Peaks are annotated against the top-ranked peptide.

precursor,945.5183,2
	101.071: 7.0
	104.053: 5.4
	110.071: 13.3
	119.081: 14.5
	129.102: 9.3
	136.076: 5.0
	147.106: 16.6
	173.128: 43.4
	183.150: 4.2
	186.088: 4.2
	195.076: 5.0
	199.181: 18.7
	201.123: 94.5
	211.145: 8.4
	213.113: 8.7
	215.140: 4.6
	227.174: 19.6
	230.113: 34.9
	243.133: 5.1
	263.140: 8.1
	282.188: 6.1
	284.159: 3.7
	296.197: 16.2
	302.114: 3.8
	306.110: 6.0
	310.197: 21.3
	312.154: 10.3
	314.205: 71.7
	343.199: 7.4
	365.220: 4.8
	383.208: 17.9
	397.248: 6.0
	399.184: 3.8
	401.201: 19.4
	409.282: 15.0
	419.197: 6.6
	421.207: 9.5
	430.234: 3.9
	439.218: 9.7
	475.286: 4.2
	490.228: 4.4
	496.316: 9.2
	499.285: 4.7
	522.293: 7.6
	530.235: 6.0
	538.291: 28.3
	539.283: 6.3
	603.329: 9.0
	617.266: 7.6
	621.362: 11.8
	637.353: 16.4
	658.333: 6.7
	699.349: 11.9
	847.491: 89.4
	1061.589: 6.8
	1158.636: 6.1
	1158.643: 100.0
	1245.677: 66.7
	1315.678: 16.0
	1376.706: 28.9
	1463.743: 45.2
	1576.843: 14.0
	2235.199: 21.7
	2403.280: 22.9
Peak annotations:
1158.643  y(10)
201.123  b(2)
847.491  y(7)
314.205  b(3)
1245.677  y(11)
1463.743  y(13)
173.128  a(2)
1376.706  y(12)
538.291  y(4)
227.174  internal IL
199.181  internal IL-CO
637.353  y(5)
296.197  b(3)-H2O
409.282  b(4)-H2O
1576.843  y(14)
621.362  internal PDVPLV
312.154  internal PDV
439.218  y(3)
421.207  y(3)-H2O
129.102  y(1)-H2O
496.316  b(5)-H2O
211.145  internal PL
522.293  y(9)-H2O²⁺
1061.589  y(9)
419.197  internal LSMS
306.110  internal SMS
104.053  imm M
136.076  imm Y
183.150  internal PL-CO
399.184  internal SPDV
Best candidate: TVILSMSPDVPLVVEYK
Estimated confidence: near certain
Competing matches: -
Formula: C87H144N18O26S
Precursor mass error: +0.0 ppm
Matched intensity: 69%
Order not shown by the fragments: T1-V2, D9-V10, P11-L12, E15-K17

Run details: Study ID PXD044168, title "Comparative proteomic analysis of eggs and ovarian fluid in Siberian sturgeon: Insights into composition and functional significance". Species sampled: Acipenser baerii. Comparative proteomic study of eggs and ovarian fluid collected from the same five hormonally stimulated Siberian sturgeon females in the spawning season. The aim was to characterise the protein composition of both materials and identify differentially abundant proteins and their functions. Proteins were digested with trypsin. Mass spectrometer used: Orbitrap Exploris 480.